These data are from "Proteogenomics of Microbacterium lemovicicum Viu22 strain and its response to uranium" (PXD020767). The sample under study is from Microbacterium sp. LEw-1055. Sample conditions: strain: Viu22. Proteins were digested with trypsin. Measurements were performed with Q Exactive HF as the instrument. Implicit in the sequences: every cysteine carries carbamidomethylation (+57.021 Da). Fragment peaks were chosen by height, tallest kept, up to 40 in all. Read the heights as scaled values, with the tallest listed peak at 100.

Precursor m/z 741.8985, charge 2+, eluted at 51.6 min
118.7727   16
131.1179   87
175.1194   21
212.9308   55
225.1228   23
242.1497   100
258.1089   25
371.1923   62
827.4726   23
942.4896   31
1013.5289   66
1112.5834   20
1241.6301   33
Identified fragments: 242.1497 -> b2, 1013.5289 -> y11, 371.1923 -> b3, 1241.6301 -> y13, 942.4896 -> y10, 258.1089 -> QE internal, 225.1228 -> b2-NH3, 827.4726 -> y9, 175.1194 -> y1
Peptide: IQEVADGGTVGALPR
Match confidence: very likely, 90%
Next best: none in contention
Precursor error: -0.9 ppm | Matched intensity: 68% | Backbone bonds with an ion: 6 of 14 | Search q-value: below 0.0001 | Precursor neutral mass: 1481.782 Da